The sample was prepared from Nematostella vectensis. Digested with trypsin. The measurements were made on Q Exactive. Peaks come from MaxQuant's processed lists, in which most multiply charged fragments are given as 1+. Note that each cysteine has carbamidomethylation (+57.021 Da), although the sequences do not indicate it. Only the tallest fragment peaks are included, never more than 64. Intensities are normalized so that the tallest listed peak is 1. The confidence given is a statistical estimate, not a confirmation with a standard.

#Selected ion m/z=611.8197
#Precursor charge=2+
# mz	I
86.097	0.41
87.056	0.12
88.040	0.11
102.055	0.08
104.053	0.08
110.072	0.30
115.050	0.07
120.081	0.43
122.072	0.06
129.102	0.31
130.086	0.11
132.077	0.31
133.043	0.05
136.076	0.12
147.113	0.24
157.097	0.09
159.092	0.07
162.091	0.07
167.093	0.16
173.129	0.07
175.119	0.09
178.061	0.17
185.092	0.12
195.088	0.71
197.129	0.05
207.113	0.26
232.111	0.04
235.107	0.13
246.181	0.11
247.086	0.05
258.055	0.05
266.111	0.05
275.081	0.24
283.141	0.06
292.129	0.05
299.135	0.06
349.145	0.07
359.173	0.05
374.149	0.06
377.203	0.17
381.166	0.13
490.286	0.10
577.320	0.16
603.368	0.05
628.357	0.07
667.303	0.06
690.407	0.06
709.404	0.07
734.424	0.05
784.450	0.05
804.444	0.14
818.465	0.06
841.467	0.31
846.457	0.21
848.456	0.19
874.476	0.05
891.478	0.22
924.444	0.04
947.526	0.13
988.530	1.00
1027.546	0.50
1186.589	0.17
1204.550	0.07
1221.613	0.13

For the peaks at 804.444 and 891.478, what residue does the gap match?
gap=87.034; residue=serine (S); residue mass=87.032

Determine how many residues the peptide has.
11 residues long.

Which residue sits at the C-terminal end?
The residue is lysine (K).

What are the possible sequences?
FSPSNITTEVK (99%)

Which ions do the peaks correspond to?
988.53	y9
120.08	Imm-F
86.10	Imm-L/I
129.10	y1-H2O
207.11	a2
147.11	y1
891.48	y8
577.32	y5
804.44	y7
235.11	b2
87.06	Imm-N
130.09	y1-NH3
246.18	y2
102.06	Imm-E
299.14	internal PSN
690.41	y6

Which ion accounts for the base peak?
m/z 988.530, ion y9, the last 9 residues (PSNITTEVK), charge 1+.